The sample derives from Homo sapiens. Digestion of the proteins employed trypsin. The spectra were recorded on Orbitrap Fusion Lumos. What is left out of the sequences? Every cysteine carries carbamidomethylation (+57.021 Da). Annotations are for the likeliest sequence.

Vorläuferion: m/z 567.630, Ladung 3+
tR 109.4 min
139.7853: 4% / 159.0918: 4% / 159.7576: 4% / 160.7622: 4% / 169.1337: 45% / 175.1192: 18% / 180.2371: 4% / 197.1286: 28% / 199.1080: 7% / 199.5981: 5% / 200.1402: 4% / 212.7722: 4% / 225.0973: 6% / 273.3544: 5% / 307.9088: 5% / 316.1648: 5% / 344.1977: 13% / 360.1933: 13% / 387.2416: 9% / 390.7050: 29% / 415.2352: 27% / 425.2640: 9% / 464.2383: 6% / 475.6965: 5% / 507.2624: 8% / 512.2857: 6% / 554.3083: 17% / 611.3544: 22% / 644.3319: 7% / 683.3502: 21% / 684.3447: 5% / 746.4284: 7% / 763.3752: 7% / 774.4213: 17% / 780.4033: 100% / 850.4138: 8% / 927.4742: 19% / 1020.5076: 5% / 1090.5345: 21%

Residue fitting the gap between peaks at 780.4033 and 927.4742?
Gap of 147.0709 observed, consistent with residue mass 147.0684 for phenylalanine (F).

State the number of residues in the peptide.
Number of residues: 14.

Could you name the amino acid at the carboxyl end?
Arginine (R).

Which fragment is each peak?
780.4033: y6 | 169.1337: a2 | 390.7050: y6++ | 197.1286: b2 | 415.2352: b4 | 611.3544: b6 | 1090.5345: y8 | 683.3502: y5 | 927.4742: y7 | 175.1192: y1 | 774.4213: b7 | 554.3083: y4 | 360.1933: int. PVY | 344.1977: b3 | 387.2416: a4 | 425.2640: y3 | 507.2624: int. PVYF | 763.3752: y6-NH3 | 746.4284: a7 | 464.2383: y7++ | 512.2857: b5 | 316.1648: int. FAP

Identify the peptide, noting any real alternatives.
{"PVFAPVYFPEELHR": 0.99}

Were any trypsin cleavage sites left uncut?
None.

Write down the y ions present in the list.
y1, y3, y4, y5, y6, y7 and y8.